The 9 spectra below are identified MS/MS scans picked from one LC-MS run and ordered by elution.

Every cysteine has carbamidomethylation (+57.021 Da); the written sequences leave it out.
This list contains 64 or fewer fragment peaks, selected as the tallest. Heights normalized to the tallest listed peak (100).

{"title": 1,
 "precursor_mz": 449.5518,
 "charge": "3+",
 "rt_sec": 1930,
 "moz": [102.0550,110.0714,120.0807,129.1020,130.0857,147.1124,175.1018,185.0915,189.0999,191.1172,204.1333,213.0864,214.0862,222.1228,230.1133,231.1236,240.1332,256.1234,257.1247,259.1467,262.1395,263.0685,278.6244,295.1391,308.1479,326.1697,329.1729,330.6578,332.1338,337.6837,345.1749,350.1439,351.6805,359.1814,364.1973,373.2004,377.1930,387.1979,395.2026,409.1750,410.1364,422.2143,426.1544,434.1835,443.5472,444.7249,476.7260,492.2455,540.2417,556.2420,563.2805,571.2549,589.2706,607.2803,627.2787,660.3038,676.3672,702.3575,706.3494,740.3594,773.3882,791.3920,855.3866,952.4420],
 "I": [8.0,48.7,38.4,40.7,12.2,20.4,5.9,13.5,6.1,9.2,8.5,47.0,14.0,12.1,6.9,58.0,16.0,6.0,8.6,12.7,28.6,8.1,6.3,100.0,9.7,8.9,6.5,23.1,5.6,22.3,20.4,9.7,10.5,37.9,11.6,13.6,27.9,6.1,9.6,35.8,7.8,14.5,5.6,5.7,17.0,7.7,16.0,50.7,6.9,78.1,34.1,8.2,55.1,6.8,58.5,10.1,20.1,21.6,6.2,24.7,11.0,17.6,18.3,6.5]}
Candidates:
1) EKHPDLAFM(+15.99)DK, 0.99
Explained peaks: 102.0550 (a1) | 110.0714 (imm(H)) | 120.0807 (imm(F)) | 129.1020 (y1-H2O) | 130.0857 (y1-NH3) | 147.1124 (y1) | 185.0915 (internal-PD-CO) | 189.0999 (b3-H2O 2+) | 213.0864 (internal-PD) | 240.1332 (b2-H2O) | 262.1395 (y2) | 263.0685 (internal-M(+15.99)D) | 278.6244 (y4 2+) | 295.1391 (b5-H2O 2+) | 326.1697 (internal-PDL) | 345.1749 (y3-CH4SO) | 350.1439 (internal-HPD) | 351.6805 (b6-H2O 2+) | 377.1930 (b3-H2O) | 387.1979 (b7-H2O 2+) | 395.2026 (b3) | 409.1750 (y3) | 410.1364 (internal-FM(+15.99)D) | 443.5472 (parent-H2O 3+) | 444.7249 (y8-CH4SO 2+) | 476.7260 (y8 2+) | 492.2455 (y4-CH4SO) | 556.2420 (y4) | 563.2805 (y5-CH4SO) | 589.2706 (b5-H2O) | 607.2803 (b5) | 627.2787 (y5) | 676.3672 (y6-CH4SO) | 702.3575 (b6-H2O) | 740.3594 (y6) | 773.3882 (b7-H2O) | 791.3920 (b7) | 855.3866 (y7) | 952.4420 (y8)

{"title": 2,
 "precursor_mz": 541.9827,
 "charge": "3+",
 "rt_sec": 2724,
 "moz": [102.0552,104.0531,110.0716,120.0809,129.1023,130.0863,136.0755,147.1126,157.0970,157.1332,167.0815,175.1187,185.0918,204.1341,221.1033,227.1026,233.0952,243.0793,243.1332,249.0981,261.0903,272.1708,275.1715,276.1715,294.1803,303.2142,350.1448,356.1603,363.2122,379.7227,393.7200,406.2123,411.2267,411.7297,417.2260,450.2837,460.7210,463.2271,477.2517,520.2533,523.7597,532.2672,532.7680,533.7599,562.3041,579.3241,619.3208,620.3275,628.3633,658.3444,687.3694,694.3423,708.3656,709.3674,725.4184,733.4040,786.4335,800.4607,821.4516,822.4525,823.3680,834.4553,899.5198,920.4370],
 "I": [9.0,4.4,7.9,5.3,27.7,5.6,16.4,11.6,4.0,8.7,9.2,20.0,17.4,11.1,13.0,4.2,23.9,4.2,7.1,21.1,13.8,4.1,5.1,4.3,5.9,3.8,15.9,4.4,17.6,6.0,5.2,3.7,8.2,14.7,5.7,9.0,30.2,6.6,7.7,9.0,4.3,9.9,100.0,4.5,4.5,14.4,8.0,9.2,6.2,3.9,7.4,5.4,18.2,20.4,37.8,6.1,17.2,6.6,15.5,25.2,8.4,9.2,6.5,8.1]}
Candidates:
1) KKTEAEVLPSPPTVK, 0.90
Explained peaks: 102.0552 (imm(E)) | 129.1023 (b2 2+) | 130.0863 (y1-NH3) | 147.1126 (y1) | 363.2122 (y7 2+) | 393.7200 (b7 2+) | 628.3633 (y6) | 687.3694 (b6) | 725.4184 (y7) | 786.4335 (b7) | 899.5198 (b8)

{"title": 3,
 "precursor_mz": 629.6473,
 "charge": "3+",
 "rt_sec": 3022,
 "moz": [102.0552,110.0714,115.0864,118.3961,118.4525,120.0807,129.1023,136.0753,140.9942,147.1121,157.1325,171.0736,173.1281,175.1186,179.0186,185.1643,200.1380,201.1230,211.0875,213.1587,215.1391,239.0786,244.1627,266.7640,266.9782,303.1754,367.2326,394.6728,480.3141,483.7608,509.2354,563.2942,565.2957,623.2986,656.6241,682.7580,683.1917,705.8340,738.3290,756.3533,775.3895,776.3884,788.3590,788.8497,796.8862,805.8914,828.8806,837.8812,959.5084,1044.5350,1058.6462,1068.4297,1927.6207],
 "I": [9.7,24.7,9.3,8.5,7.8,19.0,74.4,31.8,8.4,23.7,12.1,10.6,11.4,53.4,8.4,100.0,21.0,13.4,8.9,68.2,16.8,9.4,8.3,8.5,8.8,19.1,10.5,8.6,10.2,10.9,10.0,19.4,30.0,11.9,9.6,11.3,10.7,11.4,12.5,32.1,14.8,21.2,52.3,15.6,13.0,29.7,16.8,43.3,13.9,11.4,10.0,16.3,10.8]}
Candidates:
1) LVVTGGDHSM(+15.99)VETIEQR, 0.90
Explained peaks: 102.0552 (imm(E)) | 110.0714 (imm(H)) | 175.1186 (y1) | 185.1643 (a2) | 213.1587 (b2) | 303.1754 (y2) | 623.2986 (y10 2+) | 756.3533 (y14-CH4SO 2+) | 775.3895 (y6) | 788.3590 (y14 2+) | 805.8914 (y15-CH4SO 2+) | 828.8806 (y15-H2O 2+) | 837.8812 (y15 2+)

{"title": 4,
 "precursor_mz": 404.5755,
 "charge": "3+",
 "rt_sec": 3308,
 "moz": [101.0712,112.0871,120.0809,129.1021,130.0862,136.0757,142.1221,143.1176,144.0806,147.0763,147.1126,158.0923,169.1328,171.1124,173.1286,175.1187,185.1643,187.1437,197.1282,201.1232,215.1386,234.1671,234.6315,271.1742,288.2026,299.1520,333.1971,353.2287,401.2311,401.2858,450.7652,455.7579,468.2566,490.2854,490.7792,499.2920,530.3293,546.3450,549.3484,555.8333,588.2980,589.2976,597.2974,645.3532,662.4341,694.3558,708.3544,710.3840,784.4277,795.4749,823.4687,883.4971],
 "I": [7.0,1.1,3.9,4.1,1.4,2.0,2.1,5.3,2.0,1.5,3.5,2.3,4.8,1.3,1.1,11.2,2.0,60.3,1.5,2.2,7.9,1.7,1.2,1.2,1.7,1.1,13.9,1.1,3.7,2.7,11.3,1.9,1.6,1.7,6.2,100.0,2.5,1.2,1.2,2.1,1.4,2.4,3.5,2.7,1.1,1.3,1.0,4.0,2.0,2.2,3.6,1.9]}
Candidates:
1) TLPVRDEILR, 0.99
Explained peaks: 112.0871 (imm(R-NH3)) | 158.0923 (y1-NH3) | 175.1187 (y1) | 187.1437 (a2) | 197.1282 (b2-H2O) | 215.1386 (b2) | 271.1742 (y2-NH3) | 288.2026 (y2) | 333.1971 (y8 3+) | 353.2287 (internal-PVR) | 401.2311 (y6 2+) | 401.2858 (y3) | 450.7652 (y7 2+) | 468.2566 (internal-PVRD) | 490.2854 (y8-H2O 2+) | 490.7792 (y8-NH3 2+) | 499.2920 (y8 2+) | 530.3293 (y4) | 549.3484 (b5-H2O) | 555.8333 (y9 2+) | 597.2974 (internal-PVRDE) | 645.3532 (y5) | 710.3840 (internal-PVRDEI) | 784.4277 (y6-NH3) | 883.4971 (y7-NH3)

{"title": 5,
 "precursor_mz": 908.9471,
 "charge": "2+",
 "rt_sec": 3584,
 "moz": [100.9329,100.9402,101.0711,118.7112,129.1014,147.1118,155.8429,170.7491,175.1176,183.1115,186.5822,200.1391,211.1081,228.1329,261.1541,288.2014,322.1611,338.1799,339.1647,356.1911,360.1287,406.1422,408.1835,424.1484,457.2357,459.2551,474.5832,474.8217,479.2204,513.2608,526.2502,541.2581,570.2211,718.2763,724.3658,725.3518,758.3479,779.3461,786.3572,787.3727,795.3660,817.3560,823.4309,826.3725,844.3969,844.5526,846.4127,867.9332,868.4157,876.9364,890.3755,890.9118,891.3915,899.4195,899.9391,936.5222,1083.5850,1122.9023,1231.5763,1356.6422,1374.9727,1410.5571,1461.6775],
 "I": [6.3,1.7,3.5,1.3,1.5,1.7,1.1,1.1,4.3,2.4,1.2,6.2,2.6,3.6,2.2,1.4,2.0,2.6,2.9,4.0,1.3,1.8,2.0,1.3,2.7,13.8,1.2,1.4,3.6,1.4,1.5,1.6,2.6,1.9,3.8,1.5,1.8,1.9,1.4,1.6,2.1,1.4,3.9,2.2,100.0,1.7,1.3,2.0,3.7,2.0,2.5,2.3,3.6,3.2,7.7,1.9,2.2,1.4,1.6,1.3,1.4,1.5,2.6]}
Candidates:
1) QVQCAM(+15.99)FIVHQPTNK, 0.99
Explained peaks: 101.0711 (a1) | 129.1014 (y1-H2O) | 147.1118 (y1) | 200.1391 (a2) | 211.1081 (b2-NH3) | 228.1329 (b2) | 261.1541 (y2) | 338.1799 (b3-H2O) | 339.1647 (b3-NH3) | 356.1911 (b3) | 360.1287 (internal-QCA) | 459.2551 (y4) | 570.2211 (b5-NH3) | 724.3658 (y6) | 786.3572 (y13-H2O 2+) | 795.3660 (y13 2+) | 817.3560 (b7-CH4SO) | 823.4309 (y7) | 876.9364 (parent-CH4SO 2+) | 899.9391 (parent-H2O 2+) | 936.5222 (y8) | 1083.5850 (y9) | 1461.6775 (y12)

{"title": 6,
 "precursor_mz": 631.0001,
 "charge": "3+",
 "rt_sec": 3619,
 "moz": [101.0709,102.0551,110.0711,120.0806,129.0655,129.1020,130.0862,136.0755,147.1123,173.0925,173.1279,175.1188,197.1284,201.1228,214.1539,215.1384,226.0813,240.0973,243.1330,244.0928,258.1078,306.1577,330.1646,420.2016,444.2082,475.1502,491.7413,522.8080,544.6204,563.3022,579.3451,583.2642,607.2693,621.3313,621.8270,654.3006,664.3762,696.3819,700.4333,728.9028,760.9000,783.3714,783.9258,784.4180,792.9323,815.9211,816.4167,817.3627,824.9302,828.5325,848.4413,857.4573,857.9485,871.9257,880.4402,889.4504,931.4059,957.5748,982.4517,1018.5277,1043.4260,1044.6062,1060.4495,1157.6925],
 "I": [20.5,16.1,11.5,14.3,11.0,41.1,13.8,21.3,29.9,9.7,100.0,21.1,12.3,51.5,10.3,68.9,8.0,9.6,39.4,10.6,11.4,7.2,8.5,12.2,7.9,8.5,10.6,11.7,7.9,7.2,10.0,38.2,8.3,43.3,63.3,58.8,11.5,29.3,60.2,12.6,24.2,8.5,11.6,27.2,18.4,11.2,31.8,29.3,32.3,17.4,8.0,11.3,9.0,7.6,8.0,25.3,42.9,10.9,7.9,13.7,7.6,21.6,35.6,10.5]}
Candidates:
1) IEQESM(+15.99)LSEKPTTLLR, 0.99
Explained peaks: 101.0709 (imm(Q)) | 102.0551 (imm(E)) | 175.1188 (y1) | 215.1384 (a2) | 243.1330 (b2) | 330.1646 (internal-LSE) | 522.8080 (y9 2+) | 579.3451 (y10 2+) | 696.3819 (y12 2+) | 700.4333 (y6) | 728.9028 (y13-CH4SO 2+) | 760.9000 (y13 2+) | 792.9323 (y14-CH4SO 2+) | 815.9211 (y14-H2O 2+) | 816.4167 (y14-NH3 2+) | 824.9302 (y14 2+) | 828.5325 (y7) | 857.4573 (y15-CH4SO 2+) | 880.4402 (y15-H2O 2+) | 889.4504 (y15 2+) | 957.5748 (y8) | 1044.6062 (y9) | 1157.6925 (y10)

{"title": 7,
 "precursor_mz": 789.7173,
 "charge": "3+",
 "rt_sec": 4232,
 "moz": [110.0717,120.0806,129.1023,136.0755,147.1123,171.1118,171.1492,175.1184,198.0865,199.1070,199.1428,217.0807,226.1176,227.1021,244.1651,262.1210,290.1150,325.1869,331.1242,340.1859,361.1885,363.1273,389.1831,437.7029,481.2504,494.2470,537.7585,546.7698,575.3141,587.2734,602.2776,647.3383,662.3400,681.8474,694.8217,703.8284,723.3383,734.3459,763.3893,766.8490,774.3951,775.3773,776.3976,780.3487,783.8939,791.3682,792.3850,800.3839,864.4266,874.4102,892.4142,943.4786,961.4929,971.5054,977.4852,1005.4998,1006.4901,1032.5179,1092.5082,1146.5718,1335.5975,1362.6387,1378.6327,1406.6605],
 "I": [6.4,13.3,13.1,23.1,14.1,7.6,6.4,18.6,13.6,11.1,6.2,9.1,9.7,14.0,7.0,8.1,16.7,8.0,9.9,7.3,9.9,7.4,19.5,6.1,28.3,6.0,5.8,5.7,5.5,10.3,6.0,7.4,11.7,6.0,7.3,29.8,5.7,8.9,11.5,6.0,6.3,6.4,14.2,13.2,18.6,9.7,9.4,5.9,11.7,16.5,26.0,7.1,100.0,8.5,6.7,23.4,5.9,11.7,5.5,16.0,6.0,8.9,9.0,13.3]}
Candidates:
1) RDVSEFGTISENAPTTSAELSR, 0.99
Explained peaks: 120.0806 (imm(F)) | 171.1118 (internal-PT-CO) | 175.1184 (y1) | 199.1070 (internal-PT) | 217.0807 (internal-SE) | 331.1242 (internal-SEN) | 437.7029 (b8-H2O 2+) | 481.2504 (y9 2+) | 494.2470 (b9-H2O 2+) | 537.7585 (b10-H2O 2+) | 546.7698 (b10 2+) | 575.3141 (y5) | 587.2734 (b5) | 602.2776 (b11-H2O 2+) | 662.3400 (y6) | 694.8217 (b13-H2O 2+) | 703.8284 (b13 2+) | 734.3459 (b6) | 763.3893 (y7) | 791.3682 (b7) | 864.4266 (y8) | 874.4102 (b8-H2O) | 892.4142 (b8) | 943.4786 (y9-H2O) | 961.4929 (y9) | 1005.4998 (b9) | 1032.5179 (y10) | 1146.5718 (y11) | 1335.5975 (b12) | 1362.6387 (y13) | 1406.6605 (b13)

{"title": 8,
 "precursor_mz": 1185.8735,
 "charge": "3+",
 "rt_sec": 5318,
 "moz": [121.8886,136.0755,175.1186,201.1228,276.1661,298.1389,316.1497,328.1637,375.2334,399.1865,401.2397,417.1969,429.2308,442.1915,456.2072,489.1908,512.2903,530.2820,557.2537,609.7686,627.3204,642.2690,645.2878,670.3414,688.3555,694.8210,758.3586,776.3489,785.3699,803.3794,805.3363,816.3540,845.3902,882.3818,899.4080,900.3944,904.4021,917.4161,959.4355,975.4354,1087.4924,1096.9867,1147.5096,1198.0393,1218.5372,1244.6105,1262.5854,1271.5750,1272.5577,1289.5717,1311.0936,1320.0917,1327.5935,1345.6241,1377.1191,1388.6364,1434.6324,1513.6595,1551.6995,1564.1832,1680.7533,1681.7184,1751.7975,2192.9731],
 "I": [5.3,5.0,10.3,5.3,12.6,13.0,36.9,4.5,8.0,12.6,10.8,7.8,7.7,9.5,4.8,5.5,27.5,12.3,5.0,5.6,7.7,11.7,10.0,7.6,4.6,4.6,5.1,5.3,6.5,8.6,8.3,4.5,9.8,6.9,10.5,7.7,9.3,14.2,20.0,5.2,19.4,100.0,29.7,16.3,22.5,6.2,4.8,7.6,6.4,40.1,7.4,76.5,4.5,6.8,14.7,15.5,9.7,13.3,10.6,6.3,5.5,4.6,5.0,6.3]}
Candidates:
1) LSDLTGTDNPFTTPGSAEAEYVAMQNSMDHVTR, 0.99
Explained peaks: 136.0755 (imm(Y)) | 175.1186 (y1) | 201.1228 (b2) | 276.1661 (y2) | 298.1389 (b3-H2O) | 316.1497 (b3) | 375.2334 (y3) | 401.2397 (a4) | 417.1969 (internal-SDLT) | 429.2308 (b4) | 442.1915 (internal-PGSAE) | 512.2903 (y4) | 530.2820 (b5) | 609.7686 (y10 2+) | 627.3204 (y5) | 645.2878 (y11 2+) | 670.3414 (b7-H2O) | 688.3555 (b7) | 694.8210 (y12 2+) | 758.3586 (y6) | 776.3489 (y13 2+) | 785.3699 (b8-H2O) | 803.3794 (b8) | 845.3902 (y7) | 899.4080 (b9-H2O) | 900.3944 (b9-NH3) | 917.4161 (b9) | 959.4355 (y8) | 1087.4924 (y9) | 1096.9867 (y20 2+) | 1147.5096 (y21 2+) | 1198.0393 (y22 2+) | 1218.5372 (y10) | 1262.5854 (b12) | 1271.5750 (y23 2+) | 1272.5577 (y11-NH3) | 1289.5717 (y11) | 1311.0936 (y24-H2O 2+) | 1320.0917 (y24 2+) | 1345.6241 (b13-H2O) | 1377.1191 (y25 2+) | 1388.6364 (y12) | 1434.6324 (y26 2+) | 1513.6595 (y28 2+) | 1551.6995 (y13) | 1564.1832 (y29 2+) | 1680.7533 (y14) | 1751.7975 (y15) | 2192.9731 (y20)

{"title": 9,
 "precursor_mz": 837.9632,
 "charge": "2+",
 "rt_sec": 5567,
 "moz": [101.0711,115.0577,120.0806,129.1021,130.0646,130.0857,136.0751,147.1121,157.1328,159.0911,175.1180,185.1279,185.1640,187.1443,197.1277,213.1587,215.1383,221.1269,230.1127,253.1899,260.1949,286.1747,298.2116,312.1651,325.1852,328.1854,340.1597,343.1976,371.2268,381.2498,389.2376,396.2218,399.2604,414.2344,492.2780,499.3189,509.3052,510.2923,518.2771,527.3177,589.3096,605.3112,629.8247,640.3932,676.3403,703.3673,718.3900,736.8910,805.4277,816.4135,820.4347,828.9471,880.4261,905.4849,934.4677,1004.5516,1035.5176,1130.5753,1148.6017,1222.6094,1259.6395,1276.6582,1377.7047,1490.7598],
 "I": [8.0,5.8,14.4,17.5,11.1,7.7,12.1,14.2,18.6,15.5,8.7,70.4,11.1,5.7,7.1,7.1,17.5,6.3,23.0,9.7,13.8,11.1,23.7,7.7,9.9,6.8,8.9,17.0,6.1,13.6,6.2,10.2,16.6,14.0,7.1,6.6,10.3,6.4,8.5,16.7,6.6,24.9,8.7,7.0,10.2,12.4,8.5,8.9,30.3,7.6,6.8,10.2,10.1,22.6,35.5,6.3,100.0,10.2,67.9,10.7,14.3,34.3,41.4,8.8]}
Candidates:
1) IALTQLTESLSEELK, 0.99
Explained peaks: 101.0711 (imm(Q)) | 129.1021 (y1-H2O) | 130.0857 (y1-NH3) | 147.1121 (y1) | 157.1328 (a2) | 185.1279 (b2) | 187.1443 (internal-LT-CO) | 197.1277 (internal-LT-H2O) | 215.1383 (internal-LT) | 230.1127 (internal-TQ) | 260.1949 (y2) | 286.1747 (internal-ALT) | 298.2116 (b3) | 325.1852 (internal-LTQ-H2O) | 343.1976 (internal-LTQ) | 371.2268 (y3-H2O) | 381.2498 (b4-H2O) | 389.2376 (y3) | 399.2604 (b4) | 414.2344 (internal-ALTQ) | 499.3189 (a5) | 509.3052 (b5-H2O) | 510.2923 (b5-NH3) | 518.2771 (y4) | 527.3177 (b5) | 605.3112 (y5) | 629.8247 (y11-H2O 2+) | 640.3932 (b6) | 718.3900 (y6) | 736.8910 (y13-H2O 2+) | 805.4277 (y7) | 828.9471 (parent-H2O 2+) | 934.4677 (y8) | 1035.5176 (y9) | 1148.6017 (y10) | 1259.6395 (y11-NH3) | 1276.6582 (y11) | 1377.7047 (y12)

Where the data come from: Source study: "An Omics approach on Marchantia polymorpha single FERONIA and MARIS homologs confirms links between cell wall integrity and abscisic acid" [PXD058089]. Sample source (organism): Marchantia polymorpha. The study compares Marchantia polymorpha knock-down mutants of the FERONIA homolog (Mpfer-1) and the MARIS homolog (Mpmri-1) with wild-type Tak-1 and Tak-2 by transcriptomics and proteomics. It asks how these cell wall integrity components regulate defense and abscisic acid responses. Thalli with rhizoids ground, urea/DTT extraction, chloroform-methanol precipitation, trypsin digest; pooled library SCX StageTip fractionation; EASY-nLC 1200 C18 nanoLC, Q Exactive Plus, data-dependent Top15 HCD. Conditions of this sample: run type: fraction series; material: thallus with rhizoids; pooled conditions: Tak-1, Tak-2, Mpfer-1, Mpmri-1; extract: strong cation exchange fractionation; fraction: SCX fraction 8. Enzymatic digestion was performed using trypsin. Fragmentation: HCD; instrument: Q Exactive Plus.